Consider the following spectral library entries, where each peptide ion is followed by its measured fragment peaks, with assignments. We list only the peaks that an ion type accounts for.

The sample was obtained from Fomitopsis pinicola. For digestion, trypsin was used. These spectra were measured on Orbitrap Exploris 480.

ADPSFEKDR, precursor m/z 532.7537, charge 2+
[120.08, 10.66] [F immonium] [129.11, 13.24] [R immonium] [158.09, 11.40] [y1-NH3] [159.08, 20.26] [a2] [175.12, 43.24] [y1]
[187.07, 21.22] [b2] [391.20, 18.57] [y6++] [439.72, 100.00] [y7++] [547.28, 15.91] [y4] [694.35, 48.00] [y5]
[781.38, 52.39] [y6] [878.43, 28.22] [y7]
Estimated probability: 99%

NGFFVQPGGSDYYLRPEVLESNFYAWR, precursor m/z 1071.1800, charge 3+
[120.08, 48.76] [F immonium] [144.08, 2.69] [a2] [172.07, 13.66] [b2] [175.12, 6.63] [y1] [219.15, 4.98] [internal FV-CO]
[228.13, 1.99] [internal VQ] [247.14, 4.09] [internal FV] [267.15, 2.56] [internal FF-CO] [291.15, 4.46] [a3] [295.14, 4.03] [internal FF]
[301.13, 2.82] [b3-H2O] [302.11, 4.07] [b3-NH3] [319.14, 54.65] [b3] [352.17, 4.20] [internal GFF] [375.20, 2.63] [internal FVQ]
[414.16, 1.74] [internal PGGSD] [421.19, 2.41] [internal YAW] [438.21, 2.63] [a4] [449.18, 6.17] [b4-NH3] [466.21, 14.88] [b4]
[537.28, 3.71] [a5] [548.25, 5.01] [b5-NH3] [565.28, 4.21] [b5] [676.31, 2.32] [b6-NH3] [693.34, 1.71] [b6]
[943.44, 4.88] [y7] [972.00, 1.94] [y15++] [1053.53, 18.39] [y16++] [1154.56, 1.73] [y18++] [1183.07, 3.00] [y19++]
[1185.57, 1.63] [y9] [1211.58, 7.71] [y20++] [1251.11, 2.94] [y21-H2O++] [1251.60, 7.10] [y21-NH3++] [1260.11, 100.00] [y21++]
[1284.64, 2.45] [y10] [1315.14, 5.62] [y22-H2O++] [1315.63, 24.84] [y22-NH3++] [1324.14, 16.24] [y22++] [1373.67, 14.77] [y23++]
[1374.17, 27.11] [y23++ isotope] [1438.70, 1.62] [y24-NH3++] [1447.20, 10.59] [y24++] [1510.73, 7.55] [y12]
Estimated probability: 99%

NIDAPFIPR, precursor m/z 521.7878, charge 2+
[120.08, 19.49] [F immonium] [175.12, 17.94] [y1] [200.14, 100.00] [a2] [228.13, 28.61] [b2] [255.14, 15.26] [y2-NH3]
[272.17, 21.45] [y2] [315.19, 13.18] [y5++] [629.38, 56.41] [y5] [700.42, 52.04] [y6] [815.45, 82.85] [y7]
Estimated probability: 99%

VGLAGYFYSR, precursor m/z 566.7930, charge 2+
[120.08, 67.89] [F immonium] [129.10, 40.10] [a2] [136.08, 54.84] [Y immonium] [143.12, 14.54] [internal GL-CO] [157.10, 11.14] [b2]
[171.11, 12.13] [internal GL] [175.12, 38.41] [y1] [245.13, 9.27] [y2-NH3] [270.18, 25.56] [b3] [425.21, 11.92] [y3]
[572.28, 15.87] [y4] [735.34, 17.01] [y5] [792.37, 86.10] [y6] [863.40, 100.00] [y7] [1033.50, 46.28] [y9]
Estimated probability: 99%

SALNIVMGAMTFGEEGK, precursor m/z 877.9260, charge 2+
[129.10, 50.82] [y1-H2O] [147.11, 45.73] [y1] [159.08, 58.39] [b2] [244.16, 57.22] [a3] [386.20, 58.78] [b4]
[519.24, 52.10] [y5] [767.36, 60.81] [y7] [857.45, 43.53] [b9] [1026.47, 100.00] [y10] [1157.49, 64.40] [y11]
[1256.58, 89.05] [y12]
Estimated probability: 99%